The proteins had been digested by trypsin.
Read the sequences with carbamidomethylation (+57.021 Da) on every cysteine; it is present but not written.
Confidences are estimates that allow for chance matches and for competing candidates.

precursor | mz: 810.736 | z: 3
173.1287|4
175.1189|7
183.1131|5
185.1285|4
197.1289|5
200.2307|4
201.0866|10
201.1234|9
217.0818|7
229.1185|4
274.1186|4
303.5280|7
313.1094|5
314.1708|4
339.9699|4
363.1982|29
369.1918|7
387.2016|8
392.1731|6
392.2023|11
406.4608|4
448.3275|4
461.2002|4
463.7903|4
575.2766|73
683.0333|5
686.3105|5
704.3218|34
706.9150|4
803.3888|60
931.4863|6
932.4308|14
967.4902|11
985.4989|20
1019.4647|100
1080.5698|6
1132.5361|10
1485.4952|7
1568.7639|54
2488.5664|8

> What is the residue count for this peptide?
21 residues in total.

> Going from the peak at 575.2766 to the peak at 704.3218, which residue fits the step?
Observed difference: 129.0452. Matching residue: glutamate (E). Residue mass: 129.0426.

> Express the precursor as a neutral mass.
In daltons, 2429.186, from (m/z − 1.00728) × 3.

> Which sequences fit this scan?
LSWLQEDLIAEISEVEPDTSR [99%]

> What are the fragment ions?
a2 (173.1287); y1 (175.1189); b2-H2O (183.1131); int IA (185.1285); int AE (201.0866); b2 (201.1234); int SE (217.0818); int DL (229.1185); int SW (274.1186); int IAE (314.1708); y3 (363.1982); b3-H2O (369.1918); b3 (387.2016); y4-NH3 (461.2002); y5 (575.2766); y6-H2O (686.3105); y6 (704.3218); y7 (803.3888); y8 (932.4308); b8-H2O (967.4902); b8 (985.4989); y9 (1019.4647); b9-H2O (1080.5698)